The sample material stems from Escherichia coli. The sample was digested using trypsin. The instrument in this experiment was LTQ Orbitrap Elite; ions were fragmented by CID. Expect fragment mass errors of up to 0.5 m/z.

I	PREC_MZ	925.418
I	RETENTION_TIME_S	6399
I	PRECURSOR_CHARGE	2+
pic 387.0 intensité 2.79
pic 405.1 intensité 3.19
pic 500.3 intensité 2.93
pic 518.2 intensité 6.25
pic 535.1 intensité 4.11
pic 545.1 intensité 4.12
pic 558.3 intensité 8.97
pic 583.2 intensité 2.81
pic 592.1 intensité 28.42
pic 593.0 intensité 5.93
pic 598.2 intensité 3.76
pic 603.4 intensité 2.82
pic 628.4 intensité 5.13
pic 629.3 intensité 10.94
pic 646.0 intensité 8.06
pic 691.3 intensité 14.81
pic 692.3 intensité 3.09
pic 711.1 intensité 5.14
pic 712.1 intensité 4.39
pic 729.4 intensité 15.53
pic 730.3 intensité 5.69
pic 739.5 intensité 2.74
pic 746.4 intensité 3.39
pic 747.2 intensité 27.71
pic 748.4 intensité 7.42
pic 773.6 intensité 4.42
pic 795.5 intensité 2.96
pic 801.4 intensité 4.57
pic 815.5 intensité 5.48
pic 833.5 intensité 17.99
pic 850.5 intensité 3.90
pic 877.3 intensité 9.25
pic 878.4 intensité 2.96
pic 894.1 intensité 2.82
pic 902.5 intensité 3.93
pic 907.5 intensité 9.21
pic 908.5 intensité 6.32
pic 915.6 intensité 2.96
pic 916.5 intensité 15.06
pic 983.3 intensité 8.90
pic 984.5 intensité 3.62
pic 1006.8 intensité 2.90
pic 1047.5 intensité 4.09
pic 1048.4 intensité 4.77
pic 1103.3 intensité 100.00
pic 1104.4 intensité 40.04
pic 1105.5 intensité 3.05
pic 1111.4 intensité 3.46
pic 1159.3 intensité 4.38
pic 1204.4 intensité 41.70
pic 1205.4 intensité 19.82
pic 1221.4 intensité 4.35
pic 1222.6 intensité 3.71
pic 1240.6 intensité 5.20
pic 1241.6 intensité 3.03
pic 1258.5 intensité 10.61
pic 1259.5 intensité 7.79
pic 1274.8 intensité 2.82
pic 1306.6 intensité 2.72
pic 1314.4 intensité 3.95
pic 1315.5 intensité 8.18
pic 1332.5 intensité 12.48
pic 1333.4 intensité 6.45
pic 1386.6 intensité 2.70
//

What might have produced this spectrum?
AMSDLQTPEWVGADCAR
Confidence: near certain
Next best: none

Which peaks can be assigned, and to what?
535.1 y(5)+
592.1 y(6)+
691.3 y(7)+
877.3 y(8)+
1103.3 y(10)+
1204.4 y(11)+
1332.5 y(12)+
405.1 b(4)+
518.2 b(5)+
646.0 b(6)+
747.2 b(7)+
1159.3 b(10)+
1258.5 b(11)+
1315.5 b(12)+
1386.6 b(13)+
387.0 b(4)-H2O+
629.3 b(6)-NH3+
916.5 parent-H2O++
593.0 y(6)+ iso1
692.3 y(7)+ iso1
748.4 b(7)+ iso1
878.4 y(8)+ iso1
1104.4 y(10)+ iso1
1205.4 y(11)+ iso1
1259.5 b(11)+ iso1
1333.4 y(12)+ iso1

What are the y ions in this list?
y5, y6, y7, y8, y10, y11 and y12.

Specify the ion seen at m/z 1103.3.
Peak at m/z 1103.3, assigned y(10)+: the last 10 residues (PEWVGADCAR), charge 1+.

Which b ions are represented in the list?
b4, b5, b6, b7, b10, b11, b12 and b13.

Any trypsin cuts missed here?
Missed sites: 0.